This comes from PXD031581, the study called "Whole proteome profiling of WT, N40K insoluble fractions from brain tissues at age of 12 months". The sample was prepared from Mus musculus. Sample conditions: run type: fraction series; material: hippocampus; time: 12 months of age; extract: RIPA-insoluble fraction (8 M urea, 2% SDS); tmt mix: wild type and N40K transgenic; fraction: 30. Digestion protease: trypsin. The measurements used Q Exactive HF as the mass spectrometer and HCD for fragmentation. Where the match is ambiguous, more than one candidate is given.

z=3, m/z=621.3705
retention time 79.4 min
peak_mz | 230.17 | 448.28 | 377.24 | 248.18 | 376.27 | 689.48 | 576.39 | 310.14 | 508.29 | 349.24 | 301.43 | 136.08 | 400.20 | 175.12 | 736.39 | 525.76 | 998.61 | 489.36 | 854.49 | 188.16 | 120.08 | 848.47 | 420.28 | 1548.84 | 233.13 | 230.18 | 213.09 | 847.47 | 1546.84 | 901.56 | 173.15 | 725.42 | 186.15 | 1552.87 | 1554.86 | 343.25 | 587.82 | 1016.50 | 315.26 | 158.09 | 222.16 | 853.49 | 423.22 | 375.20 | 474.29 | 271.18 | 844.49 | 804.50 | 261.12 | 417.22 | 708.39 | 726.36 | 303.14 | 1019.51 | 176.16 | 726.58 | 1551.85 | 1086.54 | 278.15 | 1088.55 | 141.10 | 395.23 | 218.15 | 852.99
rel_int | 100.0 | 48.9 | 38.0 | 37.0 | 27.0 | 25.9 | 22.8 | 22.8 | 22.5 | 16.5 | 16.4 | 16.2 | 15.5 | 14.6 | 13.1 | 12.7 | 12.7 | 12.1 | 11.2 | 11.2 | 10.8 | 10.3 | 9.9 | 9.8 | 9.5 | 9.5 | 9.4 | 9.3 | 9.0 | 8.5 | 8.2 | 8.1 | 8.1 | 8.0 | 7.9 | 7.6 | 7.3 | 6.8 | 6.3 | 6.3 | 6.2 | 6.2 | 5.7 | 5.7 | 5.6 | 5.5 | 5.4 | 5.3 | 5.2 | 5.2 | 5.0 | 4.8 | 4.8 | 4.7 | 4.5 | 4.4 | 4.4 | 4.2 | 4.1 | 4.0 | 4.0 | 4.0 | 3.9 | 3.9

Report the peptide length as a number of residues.
Residues: 12.

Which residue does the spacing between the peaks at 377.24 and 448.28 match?
The match is alanine (A): gap 71.04, residue mass 71.04.

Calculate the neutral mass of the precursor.
First m/z − 1.00728, then × 3: 1861.090 Da.

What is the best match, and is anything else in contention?
- [+229.1629]-FAPYRPPDISLK[+229.1629] 0.99

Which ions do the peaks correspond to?
230.17: whole tag; 448.28: b2; 377.24: b1; 376.27: y1; 689.48: y4; 576.39: y3; 310.14: internal-PPD; 349.24: a1; 136.08: immonium Y; 998.61: y7; 489.36: y2; 120.08: immonium F; 420.28: a2; 847.47: b5-NH3; 901.56: y6; 423.22: internal-PPDI; 804.50: y5; 417.22: internal-PYR; 708.39: b4; 726.36: internal-PYRPPD

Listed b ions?
b1, b2 and b4.

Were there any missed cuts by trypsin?
None were missed.